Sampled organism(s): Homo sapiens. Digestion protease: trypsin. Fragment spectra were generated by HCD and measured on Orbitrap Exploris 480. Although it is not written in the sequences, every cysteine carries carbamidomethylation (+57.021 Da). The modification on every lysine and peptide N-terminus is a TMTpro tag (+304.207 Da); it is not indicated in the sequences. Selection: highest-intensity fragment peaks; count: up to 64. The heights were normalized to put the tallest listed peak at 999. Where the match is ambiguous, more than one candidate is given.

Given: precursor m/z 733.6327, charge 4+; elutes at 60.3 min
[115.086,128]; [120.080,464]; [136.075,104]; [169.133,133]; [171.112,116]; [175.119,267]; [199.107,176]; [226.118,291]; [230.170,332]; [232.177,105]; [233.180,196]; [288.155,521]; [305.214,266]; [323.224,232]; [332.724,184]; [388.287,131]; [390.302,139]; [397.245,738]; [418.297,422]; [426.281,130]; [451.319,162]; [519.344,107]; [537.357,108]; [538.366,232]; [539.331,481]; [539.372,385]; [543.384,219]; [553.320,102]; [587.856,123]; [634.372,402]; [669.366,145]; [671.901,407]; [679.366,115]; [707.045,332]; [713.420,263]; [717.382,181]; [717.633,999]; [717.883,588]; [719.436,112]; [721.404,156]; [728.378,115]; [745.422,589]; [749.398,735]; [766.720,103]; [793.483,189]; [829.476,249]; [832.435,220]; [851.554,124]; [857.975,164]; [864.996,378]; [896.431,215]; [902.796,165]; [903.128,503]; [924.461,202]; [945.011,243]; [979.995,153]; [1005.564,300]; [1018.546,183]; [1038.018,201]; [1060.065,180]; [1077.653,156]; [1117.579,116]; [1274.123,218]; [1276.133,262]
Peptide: ITDN[Deamidated]M[Oxidation]FCAGYKPDEGKR
Certainty: 99%
Chemical formula: C109[13C]21H206N26[15N]6O39S2; Calculated monoisotopic mass: 2930.5088 Da; Explained intensity: 49%; Bond coverage: 13 of 16; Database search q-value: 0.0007; Residues whose order the peaks leave open: G9-Y10, P12-D13, G15-K16
Fragment assignments:
- 175.119: y1+
- 332.724: y3++
- 793.483: y4+
- 397.245: y4++
- 1005.564: y6+
- 719.436: y7++
- 829.476: y9++
- 553.320: y9+++
- 864.996: y10++
- 945.011: y11++
- 1018.546: y12++
- 679.366: y12+++
- 728.378: y13+++
- 766.720: y14+++
- 418.297: b1+
- 519.344: b2+
- 634.372: b3+
- 749.398: b4+
- 896.431: b5+
- 832.435: b5-CH4SO+
- 390.302: a1+
- 721.404: a4+
- 717.633: precursor-CH4SO++++
- 120.080: imm(F)
- 136.075: imm(Y)
- 305.214: whole tag
- 717.883: precursor-CH4SO++++ isotope